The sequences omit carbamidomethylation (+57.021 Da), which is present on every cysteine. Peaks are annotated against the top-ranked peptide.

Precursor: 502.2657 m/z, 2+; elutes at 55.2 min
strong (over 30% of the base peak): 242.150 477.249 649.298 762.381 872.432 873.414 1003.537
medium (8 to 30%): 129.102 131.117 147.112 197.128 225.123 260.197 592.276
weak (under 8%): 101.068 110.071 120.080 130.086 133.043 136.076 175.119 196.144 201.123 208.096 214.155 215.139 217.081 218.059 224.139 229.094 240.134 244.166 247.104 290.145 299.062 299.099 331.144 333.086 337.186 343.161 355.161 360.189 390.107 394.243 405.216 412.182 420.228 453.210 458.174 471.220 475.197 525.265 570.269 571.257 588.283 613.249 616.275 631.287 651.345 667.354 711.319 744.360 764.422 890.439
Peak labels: 129.10: y1-18, 130.09: y1-17, 133.04: imm(C(cam)), 147.11: y1, 214.16: a2, 218.06: internal GC, 224.14: b2-18, 225.12: b2-17, 242.15: b2, 260.20: y2, 331.14: internal GCL, 333.09: internal DGC, 343.16: internal LGDG, 390.11: internal GDGC, 394.24: b4-18, 420.23: y3, 477.25: y4, 592.28: y5, 631.29: y6-18, 649.30: y6, 762.38: y7, 872.43: y8-18, 873.41: y8-17, 890.44: y8
Possible identities: {"IQLGDGCLK": "99%"}
PTMs: only the fixed ones
Monoisotopic mass: 1002.5168 Da
Error: +0.0 ppm
Share of listed intensity explained: 67%
Backbone bonds with an ion: 8 of 8
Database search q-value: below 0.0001
Order taken from the database: none

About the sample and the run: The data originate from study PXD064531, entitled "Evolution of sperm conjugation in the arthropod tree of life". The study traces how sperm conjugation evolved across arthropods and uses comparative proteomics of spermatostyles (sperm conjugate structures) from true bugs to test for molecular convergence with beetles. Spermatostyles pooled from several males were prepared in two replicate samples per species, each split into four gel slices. Digestion of the proteins employed trypsin. Data acquired on Orbitrap Fusion Lumos.